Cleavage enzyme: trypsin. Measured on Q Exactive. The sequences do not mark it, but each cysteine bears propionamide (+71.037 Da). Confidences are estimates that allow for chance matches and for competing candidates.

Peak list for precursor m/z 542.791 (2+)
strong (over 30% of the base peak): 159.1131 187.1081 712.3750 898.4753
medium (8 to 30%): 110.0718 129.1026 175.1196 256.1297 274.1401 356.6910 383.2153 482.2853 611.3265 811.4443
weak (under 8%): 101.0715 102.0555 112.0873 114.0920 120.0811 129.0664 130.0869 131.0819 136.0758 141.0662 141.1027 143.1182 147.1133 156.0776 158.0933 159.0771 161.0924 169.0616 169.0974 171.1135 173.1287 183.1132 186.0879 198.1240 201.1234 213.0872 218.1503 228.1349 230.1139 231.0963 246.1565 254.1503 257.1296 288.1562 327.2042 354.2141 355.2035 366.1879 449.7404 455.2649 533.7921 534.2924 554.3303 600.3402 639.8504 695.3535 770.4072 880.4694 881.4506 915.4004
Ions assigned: 175.1196 -> y1 +R, 246.1565 -> y2 +A, 383.2153 -> y3 +H, 482.2853 -> y4 +V, 611.3265 -> y5 +E, 712.3750 -> y6 +T, 356.6910 -> y6 2+, 811.4443 -> y7 +V, 898.4753 -> y8 +S, 449.7404 -> y8 2+, 187.1081 -> b2 +SV, 274.1401 -> b3 +S, 158.0933 -> y1-NH3, 366.1879 -> y3-NH3, 695.3535 -> y6-NH3, 880.4694 -> y8-H2O, 881.4506 -> y8-NH3, 169.0974 -> b2-H2O, 256.1297 -> b3-H2O, 159.1131 -> a2, 533.7921 -> prec-H2O 2+, 173.1287 -> int(VT-CO), 183.1132 -> int(VT-H2O), 201.1234 -> int(VT), 213.0872 -> int(TE-H2O), 231.0963 -> int(TE), 288.1562 -> int(SVT), 102.0555 -> imm(E), 110.0718 -> imm(H), 112.0873 -> imm(R-NH3), 534.2924 -> prec-H2O 2+ isotope
Leading candidate: SVSVTEVHAR
Confidence: confident, 99%
Modifications: none | Calculated mass: 1083.5673 Da | Bonds covered: 8 of 9 | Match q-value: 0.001 | Measured neutral mass: 1083.567 Da